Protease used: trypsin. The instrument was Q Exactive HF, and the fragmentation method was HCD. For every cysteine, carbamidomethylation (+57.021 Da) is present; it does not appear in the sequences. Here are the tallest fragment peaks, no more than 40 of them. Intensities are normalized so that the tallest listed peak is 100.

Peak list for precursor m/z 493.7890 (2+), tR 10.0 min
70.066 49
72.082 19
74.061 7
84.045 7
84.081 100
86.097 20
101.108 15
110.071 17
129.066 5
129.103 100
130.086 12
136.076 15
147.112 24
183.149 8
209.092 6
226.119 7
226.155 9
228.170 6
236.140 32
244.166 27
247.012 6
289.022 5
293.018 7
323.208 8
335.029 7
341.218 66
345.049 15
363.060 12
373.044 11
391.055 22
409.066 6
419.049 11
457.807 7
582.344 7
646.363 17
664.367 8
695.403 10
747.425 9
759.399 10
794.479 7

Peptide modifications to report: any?
Yes, this peptide has oxidation on M4.

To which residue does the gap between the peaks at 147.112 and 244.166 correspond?
Measured gap 97.054 versus residue mass 97.053: a match to proline (P).

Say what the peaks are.
mz,ion
147.112,y1
244.166,y2
341.218,y3
759.399,y7
228.170,b2
646.363,b6
129.103,y1-H2O
130.086,y1-NH3
226.155,y2-H2O
323.208,y3-H2O
695.403,y7-CH4SO
794.479,y8-CH4SO
236.140,b4-NH3²⁺
101.108,a1
70.066,imm. P
72.082,imm. V
84.081,imm. K-NH3
86.097,imm. L/I

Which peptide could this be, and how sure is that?
KVIM(ox)SAPPK
Confidence: 99%